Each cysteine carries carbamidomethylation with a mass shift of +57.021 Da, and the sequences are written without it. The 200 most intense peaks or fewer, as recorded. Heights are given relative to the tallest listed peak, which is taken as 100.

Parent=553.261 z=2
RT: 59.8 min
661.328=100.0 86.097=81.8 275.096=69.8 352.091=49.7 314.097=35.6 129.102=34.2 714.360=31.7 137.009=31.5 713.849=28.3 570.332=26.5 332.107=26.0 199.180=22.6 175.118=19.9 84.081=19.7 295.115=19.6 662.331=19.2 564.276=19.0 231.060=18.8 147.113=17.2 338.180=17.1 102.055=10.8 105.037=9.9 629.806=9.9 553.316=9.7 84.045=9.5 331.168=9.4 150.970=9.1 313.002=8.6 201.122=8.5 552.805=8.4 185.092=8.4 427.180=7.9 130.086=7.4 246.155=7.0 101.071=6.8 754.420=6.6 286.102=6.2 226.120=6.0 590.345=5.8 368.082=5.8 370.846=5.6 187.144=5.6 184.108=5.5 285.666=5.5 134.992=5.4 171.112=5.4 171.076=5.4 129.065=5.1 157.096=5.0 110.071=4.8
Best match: DDTIPPEYR
Match confidence: near certain, 99%
PTMs: none | Bonds covered: 6 of 8 | Measured neutral mass: 1104.507 Da | Stretches of unproven order: P6-E7
Peak labels:
| m/z | ion |
|---|---|
| 175.118 | y1 |
| 338.180 | y2 |
| 564.276 | y4 |
| 661.328 | y5 |
| 331.168 | y5++ |
| 231.060 | b2 |
| 332.107 | b3 |
| 314.097 | b3-H2O |
| 427.180 | b4-H2O |
| 84.045 | E-H2O immonium |
| 86.097 | L/I immonium |
| 102.055 | E immonium |
| 662.331 | y5 M+1 |

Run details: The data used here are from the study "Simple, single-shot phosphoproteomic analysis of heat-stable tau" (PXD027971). Organisms in this study: Macaca mulatta and Rattus norvegicus. Peptides were generated by digestion with trypsin. Note that the instrument was Q Exactive.